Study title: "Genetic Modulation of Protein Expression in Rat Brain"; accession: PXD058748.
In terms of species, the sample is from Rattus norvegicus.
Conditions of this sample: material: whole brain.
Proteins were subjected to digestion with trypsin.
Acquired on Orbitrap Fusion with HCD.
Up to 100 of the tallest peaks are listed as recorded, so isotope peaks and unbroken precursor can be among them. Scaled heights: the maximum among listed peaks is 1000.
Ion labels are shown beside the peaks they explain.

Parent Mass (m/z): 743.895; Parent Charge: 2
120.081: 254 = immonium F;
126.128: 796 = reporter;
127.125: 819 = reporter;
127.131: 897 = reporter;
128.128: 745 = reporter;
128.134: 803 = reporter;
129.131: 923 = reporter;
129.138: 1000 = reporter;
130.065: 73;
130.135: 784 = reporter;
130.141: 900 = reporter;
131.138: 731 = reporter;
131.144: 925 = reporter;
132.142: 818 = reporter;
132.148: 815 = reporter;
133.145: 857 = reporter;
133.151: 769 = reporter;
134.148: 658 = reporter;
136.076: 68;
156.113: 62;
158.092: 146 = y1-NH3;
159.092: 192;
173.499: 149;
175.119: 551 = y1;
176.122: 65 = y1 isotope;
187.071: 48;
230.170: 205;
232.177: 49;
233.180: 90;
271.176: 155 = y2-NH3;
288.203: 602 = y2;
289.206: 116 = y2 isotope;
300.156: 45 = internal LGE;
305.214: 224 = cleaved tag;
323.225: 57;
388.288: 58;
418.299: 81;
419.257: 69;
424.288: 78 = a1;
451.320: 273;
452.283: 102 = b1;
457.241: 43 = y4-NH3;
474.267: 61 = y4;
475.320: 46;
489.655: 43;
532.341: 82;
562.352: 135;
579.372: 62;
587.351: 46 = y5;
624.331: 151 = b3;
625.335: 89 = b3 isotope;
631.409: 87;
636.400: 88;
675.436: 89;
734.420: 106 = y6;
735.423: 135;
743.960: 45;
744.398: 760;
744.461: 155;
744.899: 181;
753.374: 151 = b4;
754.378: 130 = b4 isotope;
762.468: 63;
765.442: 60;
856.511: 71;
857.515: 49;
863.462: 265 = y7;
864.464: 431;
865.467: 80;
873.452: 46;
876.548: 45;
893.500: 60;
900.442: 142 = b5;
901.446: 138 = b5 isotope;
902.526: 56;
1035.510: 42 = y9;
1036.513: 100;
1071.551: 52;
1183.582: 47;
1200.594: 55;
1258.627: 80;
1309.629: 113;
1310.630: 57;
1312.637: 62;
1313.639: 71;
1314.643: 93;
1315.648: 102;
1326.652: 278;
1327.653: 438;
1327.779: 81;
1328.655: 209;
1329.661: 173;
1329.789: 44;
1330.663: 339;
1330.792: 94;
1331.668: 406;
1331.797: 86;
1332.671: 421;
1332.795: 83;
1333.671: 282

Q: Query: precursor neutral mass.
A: With 1.00728 as the proton mass, (m/z − 1.00728) × 2 = 1485.775 Da.

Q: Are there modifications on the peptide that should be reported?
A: The answer is yes: a TMTpro tag on the N-terminus.

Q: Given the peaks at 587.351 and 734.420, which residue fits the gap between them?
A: Observed 147.069, residue mass 147.068, matched to phenylalanine (F).

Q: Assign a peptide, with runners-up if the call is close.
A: (tmtpro)-FGDEFLGELR
Match confidence: 0.99
Lower-ranked matches: n/a

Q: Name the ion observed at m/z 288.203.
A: mz=288.203; ion=y2; description=the last 2 residues (LR), charge 1+

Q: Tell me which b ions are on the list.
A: b1, b3, b4 and b5.

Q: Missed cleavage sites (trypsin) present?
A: Missed cleavages: none.

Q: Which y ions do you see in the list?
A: y1, y2, y4, y5, y6, y7 and y9.